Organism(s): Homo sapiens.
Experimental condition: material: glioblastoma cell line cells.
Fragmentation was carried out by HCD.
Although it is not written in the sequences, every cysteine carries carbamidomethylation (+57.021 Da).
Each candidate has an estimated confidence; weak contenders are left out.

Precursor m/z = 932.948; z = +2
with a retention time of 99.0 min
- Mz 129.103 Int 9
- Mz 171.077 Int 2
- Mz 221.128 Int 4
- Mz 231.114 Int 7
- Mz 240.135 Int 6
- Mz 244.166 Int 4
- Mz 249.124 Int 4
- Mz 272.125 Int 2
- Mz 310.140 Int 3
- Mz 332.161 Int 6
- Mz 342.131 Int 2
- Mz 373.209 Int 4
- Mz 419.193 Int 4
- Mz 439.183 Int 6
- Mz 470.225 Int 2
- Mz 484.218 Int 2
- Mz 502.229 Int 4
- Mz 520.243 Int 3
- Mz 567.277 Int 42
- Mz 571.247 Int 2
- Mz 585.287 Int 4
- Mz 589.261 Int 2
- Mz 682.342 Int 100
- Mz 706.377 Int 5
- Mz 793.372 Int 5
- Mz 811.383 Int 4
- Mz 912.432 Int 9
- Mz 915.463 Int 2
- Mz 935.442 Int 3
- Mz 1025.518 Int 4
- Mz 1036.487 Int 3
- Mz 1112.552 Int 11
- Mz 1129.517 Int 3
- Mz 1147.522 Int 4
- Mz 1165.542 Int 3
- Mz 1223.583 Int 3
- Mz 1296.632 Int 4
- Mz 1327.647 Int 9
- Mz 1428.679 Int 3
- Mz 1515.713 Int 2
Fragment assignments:
221.13 a2+
231.11 b2-H2O+
244.17 y2+
249.12 b2+
310.14 internal-PPD
332.16 b3-H2O+
342.13 internal-PDE
373.21 y3+
419.19 b4-H2O+
439.18 internal-EPPD
470.23 y4-H2O+
520.24 b5-H2O+
567.28 y5-H2O+
585.29 y5+
682.34 y6+
793.37 y7-H2O+
811.38 y7+
912.43 y8+
935.44 b9-H2O+
1025.52 y9+
1036.49 b10-H2O+
1112.55 y10+
1165.54 b11-H2O+
1223.58 y11-NH3+
1327.65 y12+
1428.68 y13+
1515.71 y14+
Candidate peptides:
#1 FTTSTSQSLTEPPDEKP (prob. 0.99)
Mods: none | Formula: C80H125N19O32 | Calculated mass: 1863.8738 Da | Explained intensity: 85% | Protein: Late secretory pathway protein AVL9 homolog (AVL9, Q8NBF6) | Residues: 632-648 | Observed mass: 1863.881 Da